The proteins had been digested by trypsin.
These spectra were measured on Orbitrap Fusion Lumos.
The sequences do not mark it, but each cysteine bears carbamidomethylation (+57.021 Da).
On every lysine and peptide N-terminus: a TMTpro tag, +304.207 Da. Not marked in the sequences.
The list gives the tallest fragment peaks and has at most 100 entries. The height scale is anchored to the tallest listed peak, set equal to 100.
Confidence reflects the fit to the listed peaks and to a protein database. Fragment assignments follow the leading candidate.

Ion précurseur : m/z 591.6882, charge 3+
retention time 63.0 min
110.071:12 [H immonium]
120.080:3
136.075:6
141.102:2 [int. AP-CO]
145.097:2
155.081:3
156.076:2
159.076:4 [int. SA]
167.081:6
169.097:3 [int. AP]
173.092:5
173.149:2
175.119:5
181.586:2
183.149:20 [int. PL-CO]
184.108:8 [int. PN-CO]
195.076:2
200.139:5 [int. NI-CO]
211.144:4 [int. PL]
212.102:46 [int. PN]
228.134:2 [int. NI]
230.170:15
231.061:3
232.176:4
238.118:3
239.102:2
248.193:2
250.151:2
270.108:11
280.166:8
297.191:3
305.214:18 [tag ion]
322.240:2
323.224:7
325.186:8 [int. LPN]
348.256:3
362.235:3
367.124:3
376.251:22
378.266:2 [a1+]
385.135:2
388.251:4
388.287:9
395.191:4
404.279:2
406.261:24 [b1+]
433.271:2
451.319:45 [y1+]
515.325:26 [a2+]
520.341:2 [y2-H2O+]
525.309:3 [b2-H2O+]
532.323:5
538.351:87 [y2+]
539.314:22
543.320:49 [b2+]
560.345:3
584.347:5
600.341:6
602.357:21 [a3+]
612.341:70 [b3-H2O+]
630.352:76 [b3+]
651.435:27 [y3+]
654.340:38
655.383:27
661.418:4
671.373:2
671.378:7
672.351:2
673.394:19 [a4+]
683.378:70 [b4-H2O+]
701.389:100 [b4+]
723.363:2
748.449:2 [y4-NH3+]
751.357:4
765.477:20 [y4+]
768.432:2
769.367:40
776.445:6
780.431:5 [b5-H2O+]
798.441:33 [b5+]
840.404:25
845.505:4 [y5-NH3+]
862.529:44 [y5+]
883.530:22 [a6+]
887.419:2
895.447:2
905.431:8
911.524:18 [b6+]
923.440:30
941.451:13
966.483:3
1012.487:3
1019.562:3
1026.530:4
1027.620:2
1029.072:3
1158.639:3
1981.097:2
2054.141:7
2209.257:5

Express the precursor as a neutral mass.
1772.043 Da, from (m/z − 1.00728) × 3.

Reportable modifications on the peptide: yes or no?
No.

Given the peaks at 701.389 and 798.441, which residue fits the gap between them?
Gap: 97.052 | Match: proline (P) | Residue mass: 97.053

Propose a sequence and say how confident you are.
THSAPLPNISK
Confidence: 0.99

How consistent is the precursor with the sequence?
The error is -0.8 ppm, given a calculated m/z of 591.6887.

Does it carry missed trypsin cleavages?
Missed sites: 0.

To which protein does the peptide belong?
Cordon-bleu protein-like 1 (Cobll1, Q3UMF0), residues 1005 to 1015.